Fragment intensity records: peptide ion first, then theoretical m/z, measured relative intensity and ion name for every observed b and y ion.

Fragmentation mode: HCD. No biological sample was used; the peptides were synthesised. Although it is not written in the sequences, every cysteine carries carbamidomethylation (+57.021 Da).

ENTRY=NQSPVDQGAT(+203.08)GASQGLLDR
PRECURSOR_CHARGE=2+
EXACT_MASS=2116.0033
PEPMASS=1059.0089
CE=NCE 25
Mass | Abundance | annotation
:--- | :--- | :---
175.119 | 170 | y1
243.109 | 999 | b2
290.146 | 240 | y2
330.141 | 599 | b3
403.230 | 310 | y3
427.194 | 30 | b4
516.314 | 60 | y4
526.262 | 200 | b5
573.336 | 340 | y5
641.289 | 310 | b6
701.394 | 170 | y6
769.348 | 250 | b7
788.426 | 490 | y7
826.369 | 80 | b8
859.463 | 130 | y8
894.442 | 120 | y16++
897.406 | 180 | b9
916.485 | 519 | y9
937.958 | 60 | y17++
1220.612 | 50 | y10
1348.670 | 100 | y12
1476.729 | 70 | y13
1591.756 | 30 | y14
1787.877 | 40 | y16

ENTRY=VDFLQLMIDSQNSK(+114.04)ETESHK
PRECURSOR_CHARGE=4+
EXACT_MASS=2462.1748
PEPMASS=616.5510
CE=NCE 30
Mass | Abundance | annotation
:--- | :--- | :---
147.113 | 60 | y1
215.103 | 120 | b2
284.172 | 30 | y2
362.171 | 190 | b3
371.204 | 110 | y3
475.255 | 110 | b4
500.246 | 40 | y4
530.257 | 30 | y8++
539.589 | 40 | y13+++
583.269 | 20 | y14+++
587.278 | 130 | y9++
601.294 | 140 | y5
603.314 | 260 | b5
651.308 | 90 | y10++
694.824 | 440 | y11++
716.398 | 350 | b6
730.337 | 100 | y6
752.337 | 929 | y12++
808.879 | 999 | y13++
847.438 | 90 | b7
874.399 | 500 | y14++
930.941 | 250 | y15++
931.951 | 60 | b15++
994.971 | 110 | y16++
1051.513 | 30 | y17++
1059.506 | 80 | y8
1173.549 | 100 | y9
1503.667 | 30 | y12

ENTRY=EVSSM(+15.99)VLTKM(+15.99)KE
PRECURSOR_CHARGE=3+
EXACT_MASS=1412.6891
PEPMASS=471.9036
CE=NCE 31
Mass | Abundance | annotation
:--- | :--- | :---
148.060 | 529 | y1
229.118 | 60 | b2
276.155 | 150 | y2
383.212 | 40 | y6++
423.191 | 110 | y3
432.747 | 110 | y7++
506.264 | 330 | y8++
549.780 | 420 | y9++
551.286 | 90 | y4
593.296 | 999 | y10++
642.831 | 90 | y11++
652.333 | 160 | y5
765.417 | 220 | y6
864.486 | 80 | y7

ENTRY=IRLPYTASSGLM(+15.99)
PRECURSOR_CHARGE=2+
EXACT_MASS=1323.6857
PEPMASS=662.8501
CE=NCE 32
Mass | Abundance | annotation
:--- | :--- | :---
166.053 | 999 | y1
270.192 | 80 | b2
279.137 | 210 | y2
336.159 | 90 | y3
372.724 | 10 | b6++
383.277 | 80 | b3
408.242 | 40 | b7++
423.191 | 90 | y4
451.758 | 20 | b8++
510.223 | 50 | y5
523.785 | 20 | b10++
581.260 | 20 | y6
643.393 | 120 | b5
682.308 | 20 | y7
744.440 | 100 | b6
815.477 | 210 | b7
902.509 | 140 | b8
942.424 | 20 | y9
989.541 | 130 | b9
1046.563 | 470 | b10
1055.508 | 10 | y10
1159.647 | 350 | b11

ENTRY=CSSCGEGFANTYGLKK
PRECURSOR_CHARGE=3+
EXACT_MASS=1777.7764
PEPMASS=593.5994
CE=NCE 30
Mass | Abundance | annotation
:--- | :--- | :---
147.113 | 260 | y1
248.070 | 569 | b2
275.208 | 270 | y2
335.102 | 150 | b3
355.216 | 30 | y6++
412.237 | 120 | y7++
445.313 | 370 | y4
447.756 | 310 | y8++
495.133 | 80 | b4
521.290 | 100 | y9++
549.801 | 290 | y10++
552.154 | 50 | b5
608.377 | 480 | y5
642.833 | 470 | y12++
681.197 | 90 | b6
709.424 | 450 | y6
722.848 | 450 | y13++
738.218 | 490 | b7
766.364 | 999 | y14++
809.880 | 380 | y15++
823.467 | 819 | y7
885.287 | 150 | b8
894.504 | 699 | y8
1041.573 | 130 | y9
1070.367 | 30 | b10
1098.594 | 310 | y10
1284.658 | 110 | y12

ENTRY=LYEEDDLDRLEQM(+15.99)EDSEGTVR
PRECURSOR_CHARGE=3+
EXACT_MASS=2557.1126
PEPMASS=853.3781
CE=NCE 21
Mass | Abundance | annotation
:--- | :--- | :---
175.119 | 31 | y1
277.155 | 562 | b2
406.197 | 187 | b3
432.257 | 94 | y4
520.222 | 62 | y9++
535.240 | 94 | b4
561.299 | 62 | y5
575.257 | 62 | b9++
584.251 | 156 | y10++
648.331 | 156 | y6
648.772 | 62 | y11++
650.267 | 62 | b5
696.320 | 94 | b11++
705.314 | 31 | y12++
760.349 | 94 | b12++
763.358 | 125 | y7
765.294 | 31 | b6
783.365 | 94 | y13++
833.867 | 94 | b13++
840.878 | 187 | y14++
892.401 | 125 | y8
897.420 | 125 | y15++
898.388 | 94 | b14++
954.934 | 156 | y16++
1012.447 | 281 | y17++
1039.436 | 62 | y9
1076.969 | 406 | y18++
1141.490 | 999 | y19++
1142.974 | 219 | b19++
1149.506 | 31 | b9
1167.495 | 62 | y10
1223.022 | 125 | y20++
1262.590 | 31 | b10
1391.633 | 62 | b11

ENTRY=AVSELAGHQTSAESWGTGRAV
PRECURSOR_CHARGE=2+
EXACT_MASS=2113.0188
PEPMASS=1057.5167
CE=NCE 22
Mass | Abundance | annotation
:--- | :--- | :---
402.246 | 304 | y4
500.271 | 217 | b5
560.315 | 869 | y6
571.309 | 304 | b6
743.855 | 391 | y14++
746.394 | 261 | y7
765.389 | 739 | b8
807.885 | 434 | y16++
833.426 | 825 | y8
864.427 | 521 | y17++
893.448 | 608 | b9
928.948 | 348 | y18++
963.459 | 825 | b19++
972.464 | 782 | y19++
994.495 | 348 | b10
998.977 | 999 | b20++
1033.506 | 217 | y10
1081.527 | 261 | b11
1120.538 | 478 | y11
1152.564 | 304 | b12
1221.586 | 739 | y12
1281.607 | 608 | b13
1349.644 | 608 | y13
1543.725 | 348 | y15
1554.718 | 217 | b15
1614.762 | 348 | y16

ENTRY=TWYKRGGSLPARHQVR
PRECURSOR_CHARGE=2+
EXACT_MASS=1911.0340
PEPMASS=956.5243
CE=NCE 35
Mass | Abundance | annotation
:--- | :--- | :---
175.119 | 666 | y1
288.134 | 888 | b2
402.246 | 222 | y3
539.305 | 999 | y4
667.382 | 222 | y12++
687.375 | 444 | b12++
731.429 | 222 | y13++
735.394 | 666 | b5
755.905 | 444 | b13++
812.961 | 222 | y14++
819.934 | 444 | b14++
863.496 | 222 | y7
869.468 | 999 | b15++
906.000 | 222 | y15++
976.580 | 222 | y8
1049.553 | 222 | b9
1177.655 | 666 | y11

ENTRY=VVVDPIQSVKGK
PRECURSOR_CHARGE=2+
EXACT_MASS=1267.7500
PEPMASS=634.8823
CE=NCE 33
Mass | Abundance | annotation
:--- | :--- | :---
147.113 | 140 | y1
199.144 | 859 | b2
204.134 | 110 | y2
298.213 | 60 | b3
332.229 | 160 | y3
380.240 | 20 | y7++
413.239 | 60 | b4
428.766 | 380 | y8++
431.298 | 60 | y4
486.280 | 90 | y9++
518.330 | 170 | y5
535.814 | 70 | y10++
585.348 | 30 | y11++
646.388 | 220 | y6
759.472 | 90 | y7
856.525 | 999 | y8
971.552 | 430 | y9
1070.620 | 569 | y10
1169.689 | 40 | y11

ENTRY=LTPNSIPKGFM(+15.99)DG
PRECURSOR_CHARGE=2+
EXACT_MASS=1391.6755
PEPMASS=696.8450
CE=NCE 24
Mass | Abundance | annotation
:--- | :--- | :---
215.139 | 50 | b2
338.102 | 10 | y3
589.779 | 999 | y11++
626.351 | 20 | b6
640.303 | 40 | y12++
767.339 | 220 | y7
880.423 | 20 | y8
967.455 | 40 | y9
1081.498 | 20 | y10
1178.551 | 70 | y11

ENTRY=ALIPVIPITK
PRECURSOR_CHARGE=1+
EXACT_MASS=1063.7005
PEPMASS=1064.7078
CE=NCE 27
Mass | Abundance | annotation
:--- | :--- | :---
248.160 | 40 | y2
298.213 | 70 | b3
395.265 | 50 | b4
458.297 | 999 | y4
494.334 | 410 | b5
571.381 | 90 | y5
607.418 | 340 | b6
704.471 | 30 | b7
767.503 | 519 | y7
817.555 | 30 | b8
880.587 | 50 | y8
918.602 | 30 | b9

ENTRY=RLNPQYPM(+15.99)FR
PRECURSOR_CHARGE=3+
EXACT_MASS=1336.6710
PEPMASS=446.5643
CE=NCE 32
Mass | Abundance | annotation
:--- | :--- | :---
175.119 | 130 | y1
241.148 | 120 | b4++
270.192 | 100 | b2
283.641 | 140 | y4++
322.187 | 80 | y2
384.235 | 999 | b3
386.709 | 10 | b6++
469.223 | 70 | y3
477.729 | 10 | y7++
481.288 | 40 | b4
566.276 | 599 | y4
609.347 | 579 | b5
729.339 | 180 | y5
772.410 | 50 | b6
857.397 | 20 | y6

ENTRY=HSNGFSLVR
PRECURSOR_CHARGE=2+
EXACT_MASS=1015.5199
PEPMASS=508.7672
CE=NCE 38
Mass | Abundance | annotation
:--- | :--- | :---
175.119 | 629 | y1
225.098 | 330 | b2
274.187 | 80 | y2
387.271 | 40 | y3
396.163 | 10 | b4
474.303 | 80 | y4
543.231 | 30 | b5
621.372 | 40 | y5
630.263 | 30 | b6
678.393 | 190 | y6
743.347 | 20 | b7
792.436 | 460 | y7
879.468 | 999 | y8